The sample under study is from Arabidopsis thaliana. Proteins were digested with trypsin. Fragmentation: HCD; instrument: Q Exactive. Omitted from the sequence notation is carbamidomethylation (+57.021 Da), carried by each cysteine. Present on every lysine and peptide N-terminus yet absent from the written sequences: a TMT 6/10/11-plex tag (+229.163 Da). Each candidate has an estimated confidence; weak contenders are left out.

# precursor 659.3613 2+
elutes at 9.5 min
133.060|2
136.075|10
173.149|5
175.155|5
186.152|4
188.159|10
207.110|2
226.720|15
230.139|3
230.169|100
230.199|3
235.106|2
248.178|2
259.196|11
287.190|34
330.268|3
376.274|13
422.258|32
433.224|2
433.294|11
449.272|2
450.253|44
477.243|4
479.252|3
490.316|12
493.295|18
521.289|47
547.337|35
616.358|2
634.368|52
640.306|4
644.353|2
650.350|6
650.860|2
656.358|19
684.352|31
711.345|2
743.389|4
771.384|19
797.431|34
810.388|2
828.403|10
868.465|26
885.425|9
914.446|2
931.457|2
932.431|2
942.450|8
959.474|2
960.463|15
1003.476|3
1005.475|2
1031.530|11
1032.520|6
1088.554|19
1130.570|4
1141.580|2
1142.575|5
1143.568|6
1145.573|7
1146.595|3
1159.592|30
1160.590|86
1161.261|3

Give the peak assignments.
376.27 -> y1; 433.29 -> y2; 490.32 -> y3; 547.34 -> y4; 634.37 -> y5; 797.43 -> y6; 868.47 -> y7; 1031.53 -> y8; 287.19 -> b1; 450.25 -> b2; 521.29 -> b3; 684.35 -> b4; 771.38 -> b5; 828.40 -> b6; 885.43 -> b7; 942.45 -> b8; 616.36 -> y5-H2O; 810.39 -> b6-H2O; 259.20 -> a1; 422.26 -> a2; 493.30 -> a3; 656.36 -> a4; 743.39 -> a5; 914.45 -> a8; 650.35 -> p-H2O++; 207.11 -> YA-CO internal; 235.11 -> YA internal; 136.08 -> imm. Y; 230.17 -> tag ion; 650.86 -> p-H2O++ 13C; 1032.52 -> y8 13C

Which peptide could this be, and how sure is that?
GYAYSGGGK 99%

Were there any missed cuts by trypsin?
The peptide contains none.

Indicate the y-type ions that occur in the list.
y1, y2, y3, y4, y5, y6, y7 and y8.

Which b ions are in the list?
b1, b2, b3, b4, b5, b6, b7 and b8.